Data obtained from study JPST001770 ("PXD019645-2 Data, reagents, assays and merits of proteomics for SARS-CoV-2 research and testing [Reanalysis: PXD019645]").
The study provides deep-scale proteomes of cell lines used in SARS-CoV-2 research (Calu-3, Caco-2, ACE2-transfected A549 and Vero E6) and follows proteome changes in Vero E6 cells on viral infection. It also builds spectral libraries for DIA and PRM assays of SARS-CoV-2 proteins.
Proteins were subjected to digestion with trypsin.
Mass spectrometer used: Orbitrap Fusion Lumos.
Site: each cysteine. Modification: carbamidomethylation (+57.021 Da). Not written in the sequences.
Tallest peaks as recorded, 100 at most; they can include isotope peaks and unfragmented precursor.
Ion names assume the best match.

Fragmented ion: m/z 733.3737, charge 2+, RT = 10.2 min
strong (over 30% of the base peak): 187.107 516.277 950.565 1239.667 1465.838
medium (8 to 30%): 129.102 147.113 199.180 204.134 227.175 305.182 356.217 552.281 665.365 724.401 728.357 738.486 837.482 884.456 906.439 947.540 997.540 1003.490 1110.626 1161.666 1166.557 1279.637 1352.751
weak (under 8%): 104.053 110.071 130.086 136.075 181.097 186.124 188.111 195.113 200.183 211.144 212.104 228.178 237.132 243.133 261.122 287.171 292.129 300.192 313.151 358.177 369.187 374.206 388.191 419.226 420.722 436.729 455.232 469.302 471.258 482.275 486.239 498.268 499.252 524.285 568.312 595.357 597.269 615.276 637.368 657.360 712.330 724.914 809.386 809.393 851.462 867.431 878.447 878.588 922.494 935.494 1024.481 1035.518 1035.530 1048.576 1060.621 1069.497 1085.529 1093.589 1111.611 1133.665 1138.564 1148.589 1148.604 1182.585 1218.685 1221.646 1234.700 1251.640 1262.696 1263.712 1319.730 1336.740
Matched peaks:
m/z 187.107: y_2
m/z 300.192: y_3
m/z 657.360: y_6
m/z 851.462: y_8
m/z 486.239: b_4
m/z 615.276: b_5
m/z 712.330: b_6
m/z 809.386: b_7
m/z 906.439: b_8
m/z 1003.490: b_9
m/z 1166.557: b_10
m/z 1279.637: b_11
m/z 597.269: b_5-H2O
m/z 878.447: a_8
m/z 1138.564: a_10
m/z 1251.640: a_11
m/z 104.053: Imm-M
m/z 136.075: Imm-Y
m/z 188.111: y_2 isotope
Matches:
#1 MPEKEPPPPYLPA (50%)
#2 MPEKEPPPPYIPA (50%)
The sequence fits with Ile and with Leu.
Measured neutral mass: 1464.733 Da